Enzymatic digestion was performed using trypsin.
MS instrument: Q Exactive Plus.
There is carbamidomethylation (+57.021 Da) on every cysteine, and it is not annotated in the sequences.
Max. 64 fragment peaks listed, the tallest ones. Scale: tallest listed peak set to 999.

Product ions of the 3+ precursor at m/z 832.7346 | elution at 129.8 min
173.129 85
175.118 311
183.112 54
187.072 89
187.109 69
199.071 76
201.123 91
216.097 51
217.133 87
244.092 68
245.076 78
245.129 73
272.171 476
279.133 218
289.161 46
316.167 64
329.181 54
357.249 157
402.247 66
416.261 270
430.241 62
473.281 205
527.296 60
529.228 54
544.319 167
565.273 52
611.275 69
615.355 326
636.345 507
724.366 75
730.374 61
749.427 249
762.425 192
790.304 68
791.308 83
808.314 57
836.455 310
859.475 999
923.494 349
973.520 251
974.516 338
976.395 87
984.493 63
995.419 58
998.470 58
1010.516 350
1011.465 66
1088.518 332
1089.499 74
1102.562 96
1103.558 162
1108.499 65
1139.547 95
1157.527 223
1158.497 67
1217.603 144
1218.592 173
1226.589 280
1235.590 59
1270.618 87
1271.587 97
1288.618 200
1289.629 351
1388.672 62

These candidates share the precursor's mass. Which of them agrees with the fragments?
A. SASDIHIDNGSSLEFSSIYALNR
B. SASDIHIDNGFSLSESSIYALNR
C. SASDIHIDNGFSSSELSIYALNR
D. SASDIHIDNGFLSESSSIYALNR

Answer: D

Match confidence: confident, 99%
Ion assignments: 175.12 [y1] | 289.16 [y2] | 402.25 [y3] | 473.28 [y4] | 611.28 [b6] | 636.35 [y5] | 724.37 [b7] | 749.43 [y6] | 836.46 [y7] | 923.49 [y8] | 1010.52 [y9] | 1139.55 [y10] | 1157.53 [b11] | 1226.59 [y11] | 1270.62 [b12]